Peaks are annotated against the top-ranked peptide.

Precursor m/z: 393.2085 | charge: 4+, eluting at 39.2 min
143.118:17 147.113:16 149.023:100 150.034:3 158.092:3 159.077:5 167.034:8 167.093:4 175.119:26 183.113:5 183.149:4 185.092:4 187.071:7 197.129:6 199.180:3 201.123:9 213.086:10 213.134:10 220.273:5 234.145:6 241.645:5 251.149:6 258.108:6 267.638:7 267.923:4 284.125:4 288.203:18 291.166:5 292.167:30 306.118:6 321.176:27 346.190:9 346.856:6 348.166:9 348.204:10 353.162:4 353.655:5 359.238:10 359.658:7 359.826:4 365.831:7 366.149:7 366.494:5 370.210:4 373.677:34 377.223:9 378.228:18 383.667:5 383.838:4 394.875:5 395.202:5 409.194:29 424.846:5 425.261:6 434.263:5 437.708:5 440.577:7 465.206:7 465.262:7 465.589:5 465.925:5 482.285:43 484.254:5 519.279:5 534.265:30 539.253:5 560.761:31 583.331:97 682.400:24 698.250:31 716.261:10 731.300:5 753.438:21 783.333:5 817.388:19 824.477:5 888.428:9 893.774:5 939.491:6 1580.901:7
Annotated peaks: {"175.12": "y1", "288.20": "y2", "425.26": "y3", "213.13": "y3^2", "482.29": "y4", "241.65": "y4^2", "583.33": "y5", "292.17": "y5^2", "682.40": "y6", "753.44": "y7", "377.22": "y7^2", "824.48": "y8", "939.49": "y9", "346.19": "y10^3", "348.20": "b3", "534.27": "b5", "267.64": "b5^2", "373.68": "b7^2", "817.39": "b8", "409.19": "b8^2", "888.43": "b9", "158.09": "y1-17", "465.26": "y4-17", "183.15": "a2", "159.08": "int(TG)", "183.11": "int(VT-18)", "185.09": "int(PD-28)", "187.07": "int(Q[Deamidated]G)", "201.12": "int(VT)", "213.09": "int(PD)", "251.15": "int(IH)", "258.11": "int(DAA)", "284.13": "int(Q[Deamidated]GP)", "395.20": "int(VTGH)"}
Sequences that fit:
1) PIHQ[Deamidated]GPDAAVTGHIR (very high)
PTMs: deamidation on Q4
Calculated monoisotopic mass: 1568.8059 Da
Bonds covered: 11 of 14
Source protein: Coatomer subunit beta (COPB1, P53618)
Species: Homo sapiens
Observed mass: 1568.805 Da
Order not shown by the fragments: P1-H3, Q4-G5

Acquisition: Material from Homo sapiens was analysed. The sample: strain: NB4; material: cells; medium: RPMI-1640; method: label-free nanoLC-MS/MS, Q Exactive, Top10 HCD. The digestion used trypsin. Fragmented by HCD.